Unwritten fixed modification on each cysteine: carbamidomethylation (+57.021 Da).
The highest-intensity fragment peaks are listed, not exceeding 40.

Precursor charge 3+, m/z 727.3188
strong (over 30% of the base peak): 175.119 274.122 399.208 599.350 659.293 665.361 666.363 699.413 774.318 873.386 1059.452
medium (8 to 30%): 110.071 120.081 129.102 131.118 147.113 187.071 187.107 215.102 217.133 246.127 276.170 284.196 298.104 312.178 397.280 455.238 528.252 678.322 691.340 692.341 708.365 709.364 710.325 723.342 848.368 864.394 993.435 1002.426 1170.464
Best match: LCFKEN(+0.98)AEQGEVDMESHR (prob. 0.99)
Modified residues: deamidation on N6
Molecular formula: C89H138N26O34S2
Theoretical neutral mass: 2178.9310 Da
Error: +1.6 ppm
Bonds covered: 13 of 17
Organism: Homo sapiens
Observed mass: 2178.935 Da
Stretches of unproven order: L1-C2, F3-E5, N6-A7
Ions assigned:
110.071: immonium H
120.081: immonium F
175.119: y1
187.071: int. N(+0.98)A
187.107: int. VD-CO
215.102: int. VD
246.127: a2
274.122: b2
276.170: int. FK
312.178: y2
399.208: y3
528.252: y4
659.293: y5
678.322: b5
774.318: y6
864.394: b7
873.386: y7
993.435: b8
1002.426: y8
1059.452: y9

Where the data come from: The specimen is from Homo sapiens. The sample: clinical group: histologically normal; time: adult; material: spinal cord; extract: basic reversed-phase peptide fractionation; method: basic reversed-phase fractionation, LTQ Orbitrap Elite; fraction: 20. Proteins were proteolysed with trypsin. Frag. method: HCD.